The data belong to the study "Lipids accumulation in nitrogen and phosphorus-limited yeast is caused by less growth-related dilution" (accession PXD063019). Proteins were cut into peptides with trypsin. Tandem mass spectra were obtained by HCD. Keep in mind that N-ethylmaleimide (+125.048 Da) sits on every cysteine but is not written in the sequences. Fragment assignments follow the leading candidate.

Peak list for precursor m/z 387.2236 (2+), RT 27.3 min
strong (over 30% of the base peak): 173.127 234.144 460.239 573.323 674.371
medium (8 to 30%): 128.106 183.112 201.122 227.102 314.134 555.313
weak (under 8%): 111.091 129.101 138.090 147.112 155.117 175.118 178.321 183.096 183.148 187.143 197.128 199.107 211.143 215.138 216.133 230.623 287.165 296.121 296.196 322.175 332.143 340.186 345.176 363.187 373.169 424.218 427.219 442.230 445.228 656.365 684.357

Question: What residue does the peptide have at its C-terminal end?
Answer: Lysine, K.

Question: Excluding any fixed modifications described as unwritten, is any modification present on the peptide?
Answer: No, none to report.

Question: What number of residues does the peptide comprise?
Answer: A total of 7 residues.

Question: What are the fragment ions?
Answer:
129.101  y1-H2O
147.112  y1
173.127  a2
183.112  b2-H2O
183.148  int. LP-CO
187.143  int. TL-CO
197.128  int. TL-H2O
199.107  int. PE-CO
201.122  b2
211.143  int. LP
215.138  int. TL
216.133  y2-H2O
227.102  int. PE
230.623  y4(2+)
234.144  y2
287.165  y5(2+)
296.121  int. PES-H2O
296.196  b3-H2O
314.134  int. PES
322.175  int. LPE-H2O
340.186  int. LPE
345.176  y3-H2O
363.187  y3
427.219  int. LPES
442.230  y4-H2O
460.239  y4
555.313  y5-H2O
573.323  y5
656.365  y6-H2O
674.371  y6

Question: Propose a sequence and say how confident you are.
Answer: VTLPESK
Confidence in the match: 0.99
Not ruled out: none in contention